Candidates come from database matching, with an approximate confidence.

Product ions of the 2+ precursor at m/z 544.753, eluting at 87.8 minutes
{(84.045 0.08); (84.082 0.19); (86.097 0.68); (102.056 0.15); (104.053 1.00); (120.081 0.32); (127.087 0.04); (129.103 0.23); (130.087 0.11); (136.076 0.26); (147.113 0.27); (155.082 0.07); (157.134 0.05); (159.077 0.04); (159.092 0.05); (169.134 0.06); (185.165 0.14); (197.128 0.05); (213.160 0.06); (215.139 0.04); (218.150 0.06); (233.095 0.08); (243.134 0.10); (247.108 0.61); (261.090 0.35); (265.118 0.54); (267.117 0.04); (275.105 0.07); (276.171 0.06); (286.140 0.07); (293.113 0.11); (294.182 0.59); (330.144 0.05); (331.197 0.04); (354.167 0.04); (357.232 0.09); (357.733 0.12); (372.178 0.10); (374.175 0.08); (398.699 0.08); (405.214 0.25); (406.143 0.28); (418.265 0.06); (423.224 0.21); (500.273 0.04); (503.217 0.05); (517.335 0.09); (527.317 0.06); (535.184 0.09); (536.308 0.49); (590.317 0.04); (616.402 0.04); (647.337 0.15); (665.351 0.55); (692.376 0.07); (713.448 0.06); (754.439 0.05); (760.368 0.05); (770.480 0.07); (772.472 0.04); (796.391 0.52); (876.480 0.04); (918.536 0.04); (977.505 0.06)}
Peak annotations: 147.113 y1 +K, 294.182 y2 +F, 423.224 y3 +E, 536.308 y4 +L, 665.351 y5 +E, 796.391 y6 +M, 398.699 y6++, 293.113 b2 +EY, 129.103 y1-H2O, 130.087 y1-NH3, 276.171 y2-H2O, 405.214 y3-H2O, 647.337 y5-H2O, 275.105 b2-H2O, 406.143 b3-H2O, 535.184 b4-H2O, 102.056 a1, 265.118 a2, 215.139 int EL-CO, 233.095 int ME-CO, 243.134 int EL, 261.090 int ME, 354.167 int ELE-H2O, 372.178 int ELE, 374.175 int MEL, 503.217 int MELE, 84.045 imm E-H2O, 84.082 imm K-NH3, 86.097 imm L/I, 104.053 imm M, 120.081 imm F, 136.076 imm Y
Leading candidate: EYMELEFK
Probability: 99%
Modified residues: none; Calculated mass: 1087.4896 Da; Intensity explained: 77%; Cleavages seen: 6 of 7; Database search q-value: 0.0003; Organism: Saccharomyces cerevisiae; Observed mass: 1087.491 Da; Residues the ladder does not order: E1-Y2

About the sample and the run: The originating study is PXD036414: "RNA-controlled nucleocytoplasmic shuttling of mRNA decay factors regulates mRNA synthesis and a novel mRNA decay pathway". The sample originates from Saccharomyces cerevisiae. The sample: treatment: anti-FLAG pull-down (bait Xrn1-FLAG); extract: SDS-PAGE in-gel tryptic digest. Protein digestion was performed with trypsin. Setup: Q Exactive, HCD.